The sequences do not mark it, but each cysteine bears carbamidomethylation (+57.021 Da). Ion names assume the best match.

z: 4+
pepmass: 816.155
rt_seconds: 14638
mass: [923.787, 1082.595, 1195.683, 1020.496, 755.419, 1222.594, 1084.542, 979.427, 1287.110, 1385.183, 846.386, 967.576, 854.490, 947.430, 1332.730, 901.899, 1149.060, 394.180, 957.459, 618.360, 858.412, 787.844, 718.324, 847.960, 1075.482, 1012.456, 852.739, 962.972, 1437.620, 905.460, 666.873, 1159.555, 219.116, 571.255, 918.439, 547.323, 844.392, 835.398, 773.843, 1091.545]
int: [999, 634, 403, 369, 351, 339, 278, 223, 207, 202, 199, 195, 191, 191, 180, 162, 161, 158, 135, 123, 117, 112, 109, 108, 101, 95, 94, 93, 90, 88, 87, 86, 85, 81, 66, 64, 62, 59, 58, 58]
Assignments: y5 = 547.32 | y6 = 618.36 | y7 = 755.42 | y8 = 854.49 | y9 = 967.58 | y10 = 1082.60 | y11 = 1195.68 | y12 = 1332.73 | y12(2+) = 666.87 | y15(2+) = 847.96 | y16(2+) = 905.46 | y17(2+) = 962.97 | y18(2+) = 1020.50 | y19(2+) = 1084.54 | y20(2+) = 1149.06 | y22(2+) = 1287.11 | y22(3+) = 858.41 | y24(2+) = 1385.18 | y24(3+) = 923.79 | b3 = 394.18 | b10 = 1222.59 | b12-NH3(2+) = 718.32 | a2 = 219.12
Putative IDs:
1. M[Oxidation]VFVPVEFEKDDDTNFHIDLVHAASTLR 99%
Calculated monoisotopic mass: 3260.5812 Da; Explained intensity: 75%; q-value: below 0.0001; Neutral mass: 3260.591 Da

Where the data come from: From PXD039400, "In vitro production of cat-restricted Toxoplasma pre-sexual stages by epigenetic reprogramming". Species in the dataset: Homo sapiens and Toxoplasma gondii RH. The sample: strain: RH AP2XII-1 mAID / AP2XI-2 mAID; material: infected human foreskin fibroblast cells; genotype: AP2XII-1 and AP2XI-2 conditional double knockdown (auxin-inducible degron); treatment: indole-3-acetic acid (AP2 depletion); time: 48 h; medium: DMEM with 10% fetal bovine serum. Protease for the digest: trypsin. The mass spectrometer used for acquisition was Q Exactive HF.